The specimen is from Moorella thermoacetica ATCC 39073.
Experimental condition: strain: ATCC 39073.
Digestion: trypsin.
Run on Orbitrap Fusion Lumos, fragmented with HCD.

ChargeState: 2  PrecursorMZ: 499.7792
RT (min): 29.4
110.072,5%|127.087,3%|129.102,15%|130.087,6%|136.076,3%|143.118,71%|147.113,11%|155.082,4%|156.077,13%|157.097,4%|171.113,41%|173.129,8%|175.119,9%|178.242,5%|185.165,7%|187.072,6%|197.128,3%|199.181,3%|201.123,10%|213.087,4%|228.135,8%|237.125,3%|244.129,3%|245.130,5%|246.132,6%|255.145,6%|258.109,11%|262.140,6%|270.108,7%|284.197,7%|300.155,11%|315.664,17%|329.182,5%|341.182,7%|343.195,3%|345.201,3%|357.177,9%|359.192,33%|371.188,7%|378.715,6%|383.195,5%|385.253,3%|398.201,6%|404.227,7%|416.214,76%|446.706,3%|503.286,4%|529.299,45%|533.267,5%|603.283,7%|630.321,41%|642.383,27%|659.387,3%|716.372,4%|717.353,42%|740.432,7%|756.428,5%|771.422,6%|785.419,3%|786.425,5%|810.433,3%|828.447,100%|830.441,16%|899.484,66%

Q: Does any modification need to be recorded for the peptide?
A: No modifications to list.

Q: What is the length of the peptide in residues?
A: A total of 10 residues.

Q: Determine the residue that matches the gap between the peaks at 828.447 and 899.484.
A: The difference is 71.037, which corresponds to alanine (A), residue mass 71.037.

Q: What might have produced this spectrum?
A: VAGEILGPDK [0.99]

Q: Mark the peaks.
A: {"828.447": "y8", "416.214": "y4", "143.118": "a2", "899.484": "y9", "529.299": "y5", "171.113": "b2", "359.192": "y3", "642.383": "y6", "129.102": "y1-H2O", "147.113": "y1", "258.109": "internal AGE", "300.155": "internal GEI", "357.177": "b4", "228.135": "b3", "270.108": "internal GPD", "341.182": "y3-H2O", "262.140": "y2", "130.087": "y1-NH3", "771.422": "y7", "187.072": "internal GE", "398.201": "y4-H2O", "329.182": "a4", "383.195": "internal LGPD", "155.082": "internal GP", "213.087": "internal PD", "244.129": "y2-H2O", "127.087": "internal GP-CO", "810.433": "y8-H2O"}
Further peaks fit a co-eluting peptide: GLISPESAAR, 2+, precursor 500.78. Ions: y1 175.119, b3 284.197, y4 404.227, y5 533.267, y6 630.321, y7 717.353, y8 830.441